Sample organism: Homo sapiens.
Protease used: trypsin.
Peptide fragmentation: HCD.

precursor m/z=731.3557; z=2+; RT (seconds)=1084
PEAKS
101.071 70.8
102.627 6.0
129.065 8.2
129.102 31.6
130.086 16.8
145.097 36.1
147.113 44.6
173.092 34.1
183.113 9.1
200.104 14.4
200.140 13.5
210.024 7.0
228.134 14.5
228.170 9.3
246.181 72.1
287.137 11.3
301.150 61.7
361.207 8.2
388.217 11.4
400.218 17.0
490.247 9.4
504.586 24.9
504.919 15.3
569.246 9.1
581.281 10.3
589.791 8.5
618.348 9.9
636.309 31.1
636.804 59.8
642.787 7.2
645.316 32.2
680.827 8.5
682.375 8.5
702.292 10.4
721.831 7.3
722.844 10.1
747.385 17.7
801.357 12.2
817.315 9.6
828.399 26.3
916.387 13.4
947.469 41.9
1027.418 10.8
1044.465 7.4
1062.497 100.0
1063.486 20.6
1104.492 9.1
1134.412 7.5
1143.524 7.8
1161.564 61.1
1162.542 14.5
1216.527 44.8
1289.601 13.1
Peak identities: 147.113 is y1; 246.181 is y2; 361.207 is y3; 490.247 is y4; 618.348 is y5; 747.385 is y6; 947.469 is y8; 1062.497 is y9; 1161.564 is y10; 581.281 is y10²⁺; 1289.601 is y11; 645.316 is y11²⁺; 680.827 is y12²⁺; 173.092 is b2; 301.150 is b3; 400.218 is b4; 1216.527 is b11; 129.102 is y1-H2O; 130.086 is y1-NH3; 228.170 is y2-H2O; 1044.465 is y9-H2O; 636.309 is y11-H2O²⁺; 636.804 is y11-NH3²⁺; 569.246 is b6-NH3; 145.097 is a2; 722.844 is parent-NH3²⁺; 200.104 is int. AQ; 200.140 is int. QV-CO; 228.134 is int. QV; 101.071 is immonium Q
Hits:
- TAQVDAEEKEDVK, 99%
Mods: none
Chemical formula: C60H100N16O26
Theoretical neutral mass: 1460.6995 Da
Precursor mass error: -1.8 ppm
Bond coverage: 11 of 12
Protein match: ATP synthase peripheral stalk subunit d, mitochondrial (ATP5PD, O75947)
Organism: Homo sapiens
Specificity: one end was not made by the enzyme
Residues the ladder does not order: A6-E7